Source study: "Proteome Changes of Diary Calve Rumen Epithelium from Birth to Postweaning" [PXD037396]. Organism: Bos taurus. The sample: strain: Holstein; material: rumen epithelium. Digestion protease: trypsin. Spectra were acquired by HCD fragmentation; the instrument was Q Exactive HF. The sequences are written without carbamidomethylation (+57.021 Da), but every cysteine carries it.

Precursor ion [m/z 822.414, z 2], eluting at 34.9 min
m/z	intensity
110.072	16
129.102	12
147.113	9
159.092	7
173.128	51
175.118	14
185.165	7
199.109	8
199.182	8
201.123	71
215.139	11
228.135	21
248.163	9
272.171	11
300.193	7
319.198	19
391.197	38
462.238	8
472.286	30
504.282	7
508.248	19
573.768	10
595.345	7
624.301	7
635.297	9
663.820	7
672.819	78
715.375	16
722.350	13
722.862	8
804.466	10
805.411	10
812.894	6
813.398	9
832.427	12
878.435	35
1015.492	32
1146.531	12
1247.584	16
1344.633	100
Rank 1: SIVPTMHYQDSLPR (confident)
Calculated mass: 1642.8137 Da
Matched intensity: 72%
Cleavages seen: 10 of 13
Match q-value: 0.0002
Protein match: Carnitine O-palmitoyltransferase 2, mitochondrial (CPT2, Q2KJB7)
Neutral mass: 1642.813 Da
What each peak is:
110.072	16	Imm-H
129.102	12	unassigned
147.113	9	unassigned
159.092	7	unassigned
173.128	51	a(2)
175.118	14	y(1)
185.165	7	unassigned
199.109	8	int. PT
199.182	8	unassigned
201.123	71	b(2)
215.139	11	unassigned
228.135	21	unassigned
248.163	9	unassigned
272.171	11	y(2)
300.193	7	b(3)
319.198	19	unassigned
391.197	38	unassigned
462.238	8	unassigned
472.286	30	y(4)
504.282	7	unassigned
508.248	19	y(8)^2+
573.768	10	y(9)^2+
595.345	7	unassigned
624.301	7	y(10)^2+
635.297	9	unassigned
663.820	7	y(11)-H2O^2+
672.819	78	y(11)^2+
715.375	16	y(6)
722.350	13	y(12)^2+
722.862	8	unassigned
804.466	10	unassigned
805.411	10	unassigned
812.894	6	unassigned
813.398	9	precursor-H2O^2+
832.427	12	unassigned
878.435	35	y(7)
1015.492	32	y(8)
1146.531	12	y(9)
1247.584	16	y(10)
1344.633	100	y(11)